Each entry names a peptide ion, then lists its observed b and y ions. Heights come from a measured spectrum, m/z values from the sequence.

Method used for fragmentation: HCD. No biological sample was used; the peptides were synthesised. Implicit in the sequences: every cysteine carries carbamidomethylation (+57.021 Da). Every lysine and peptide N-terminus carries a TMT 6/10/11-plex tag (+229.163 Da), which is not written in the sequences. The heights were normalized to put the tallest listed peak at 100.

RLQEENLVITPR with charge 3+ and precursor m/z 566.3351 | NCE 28
175.119   20 [y1], 272.172   20 [y2], 373.219   20 [y3], 378.732   20 [b4^2],
443.253   60 [b5^2], 486.303   100 [y4], 500.275   80 [b6^2], 556.817   100 [b7^2],
585.372   80 [y5], 606.351   100 [b8^2], 662.893   40 [b9^2], 713.417   20 [b10^2],
812.499   20 [y7]

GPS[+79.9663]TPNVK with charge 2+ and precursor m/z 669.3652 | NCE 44
287.192   84 [b1], 343.724   4 [y4^2], 376.276   100 [y1], 384.244   11 [b2],
475.344   29 [y2], 589.387   16 [y3], 686.440   89 [y4], 787.488   15 [y5]

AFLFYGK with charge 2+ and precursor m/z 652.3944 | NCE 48
301.207   100 [b1], 376.276   13 [y1], 433.297   30 [y2], 448.276   81 [b2],
561.360   38 [b3], 596.361   20 [y3], 708.428   11 [b4], 743.429   8 [y4],
856.513   2 [y5], 871.492   1 [b5], 1003.581   2 [y6]